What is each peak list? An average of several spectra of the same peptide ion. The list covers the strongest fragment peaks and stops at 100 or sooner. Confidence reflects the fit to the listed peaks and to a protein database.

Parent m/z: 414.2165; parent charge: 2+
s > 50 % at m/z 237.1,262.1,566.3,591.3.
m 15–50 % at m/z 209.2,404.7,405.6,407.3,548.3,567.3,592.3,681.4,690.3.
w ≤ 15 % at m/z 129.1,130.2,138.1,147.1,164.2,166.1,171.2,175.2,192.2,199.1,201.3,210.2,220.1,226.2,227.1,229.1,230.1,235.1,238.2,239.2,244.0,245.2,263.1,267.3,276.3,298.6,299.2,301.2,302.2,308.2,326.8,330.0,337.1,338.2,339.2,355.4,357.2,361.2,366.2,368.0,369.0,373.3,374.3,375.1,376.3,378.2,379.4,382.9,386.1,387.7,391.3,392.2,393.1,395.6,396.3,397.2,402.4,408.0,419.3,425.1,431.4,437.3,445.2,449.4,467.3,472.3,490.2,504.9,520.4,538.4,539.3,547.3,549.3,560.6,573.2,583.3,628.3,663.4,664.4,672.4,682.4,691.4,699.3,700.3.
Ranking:
#1 HVTVEDK (confidence 99%)
Modified residues: none; Monoisotopic mass: 826.4185 Da; Cleavages seen: 6 of 6; From protein: Pyruvate carboxylase (pyr1, Q9UUE1); Organism: Schizosaccharomyces pombe; Order not fixed by the main ion series: none
Interpreted peaks: 591.3: y5; 566.3: b5; 262.1: y2; 237.1: b2; 209.2: a2; 690.3: y6; 681.4: b6; 592.3: y5 isotope; 548.3: b5-18; 567.3: b5 isotope; 147.1: y1; 245.2: y2-17; 691.4: y6 isotope; 129.1: y1-18; 682.4: b6 isotope; 391.3: y3; 338.2: b3; 490.2: y4; 549.3: b5-18 isotope; 437.3: b4; 419.3: b4-18; 573.2: y5-18

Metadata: The sample derives from Schizosaccharomyces pombe. Dissociation method: CID. Fragments were measured at unit resolution, so match them within 0.5 m/z.